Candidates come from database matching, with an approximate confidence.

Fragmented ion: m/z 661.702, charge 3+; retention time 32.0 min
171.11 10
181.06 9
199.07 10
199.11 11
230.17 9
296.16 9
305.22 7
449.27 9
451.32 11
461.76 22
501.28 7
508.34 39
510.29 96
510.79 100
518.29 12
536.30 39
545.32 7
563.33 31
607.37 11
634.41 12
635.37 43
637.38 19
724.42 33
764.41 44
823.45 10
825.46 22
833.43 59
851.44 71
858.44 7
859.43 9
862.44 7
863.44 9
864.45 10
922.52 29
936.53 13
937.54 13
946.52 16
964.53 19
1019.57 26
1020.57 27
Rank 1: [TMTpro]-GSSVESLPPTSEGK[TMTpro]
Reliability: 99%
Chemical formula: C73[13C]14H145N17[15N]4O30
Share of listed intensity explained: 87%
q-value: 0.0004
Source protein: Mitogen-activated protein kinase kinase kinase 7 (MAP3K7, O43318)
Order not shown by the fragments: G1-S2
Matched peaks: 171.11 (internal PT-CO), 199.11 (internal PT), 296.16 (internal PPT), 305.22 (tag ion), 449.27 (b2), 451.32 (y1), 461.76 (y6²⁺), 501.28 (y7-H2O²⁺), 508.34 (y2), 510.29 (y7²⁺), 510.79 (y7²⁺ isotope), 518.29 (b3-H2O), 536.30 (b3), 607.37 (a4), 635.37 (b4), 637.38 (y3), 724.42 (y4), 764.41 (b5), 823.45 (a6), 825.46 (y5), 833.43 (b6-H2O), 851.44 (b6), 922.52 (y6), 936.53 (a7), 937.54 (a7 isotope), 946.52 (b7-H2O), 964.53 (b7), 1019.57 (y7), 1020.57 (y7 isotope)

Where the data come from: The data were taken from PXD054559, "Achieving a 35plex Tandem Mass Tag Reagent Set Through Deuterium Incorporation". Sample origin: Homo sapiens. Conditions of this sample: material: cells. The enzyme used for digestion was trypsin. The peptide ions were fragmented by HCD.